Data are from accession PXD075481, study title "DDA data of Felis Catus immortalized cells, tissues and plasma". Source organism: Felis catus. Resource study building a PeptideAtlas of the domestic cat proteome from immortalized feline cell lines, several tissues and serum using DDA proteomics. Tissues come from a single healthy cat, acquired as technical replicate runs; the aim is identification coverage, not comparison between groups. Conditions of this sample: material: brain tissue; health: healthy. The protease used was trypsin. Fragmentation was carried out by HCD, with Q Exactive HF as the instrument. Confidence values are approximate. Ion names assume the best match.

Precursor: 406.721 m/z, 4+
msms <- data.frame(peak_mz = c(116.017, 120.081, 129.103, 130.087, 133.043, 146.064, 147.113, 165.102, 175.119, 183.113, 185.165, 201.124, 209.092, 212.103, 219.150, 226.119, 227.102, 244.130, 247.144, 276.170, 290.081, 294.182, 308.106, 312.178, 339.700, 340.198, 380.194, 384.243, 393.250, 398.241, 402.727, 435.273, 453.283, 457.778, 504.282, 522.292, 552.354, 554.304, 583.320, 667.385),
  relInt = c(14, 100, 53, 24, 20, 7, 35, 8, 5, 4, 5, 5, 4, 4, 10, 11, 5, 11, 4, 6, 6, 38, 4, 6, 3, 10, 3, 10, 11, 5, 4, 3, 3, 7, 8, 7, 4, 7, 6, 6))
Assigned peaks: 147.113 [y_1 +K], 294.182 [y_2 +F], 393.250 [y_3 +V], 522.292 [y_4 +E], 244.130 [b_2 +KD], 583.320 [b_5 +PNK], 398.241 [b_7²⁺ +LV], 129.103 [y_1-H2O], 130.087 [y_1-NH3], 276.170 [y_2-H2O], 504.282 [y_4-H2O], 226.119 [b_2-H2O], 227.102 [b_2-NH3], 339.700 [b_6-H2O²⁺], 212.103 [internal PN], 219.150 [internal VF-CO], 247.144 [internal VF], 290.081 [internal C[+57.0215]E], 308.106 [internal FC[+57.0215]], 340.198 [internal PNK], 453.283 [internal PNKL], 552.354 [internal PNKLV], 120.081 [immonium F], 133.043 [immonium C(cam)]
ID: KDPNKLVFC[+57.0215]EVFK
Confidence in the match: 0.99
Modifications: carbamidomethylation on C9 | Formula: C75H118N18O20S | Matched intensity: 79% | Backbone bonds with an ion: 7 of 12 | Protein: Glutamine synthetase (GLUL, A0ABI7WDJ3) | Species: Felis catus | Stretches of unproven order: K1-D2, P3-K5, L6-V7, F8-C9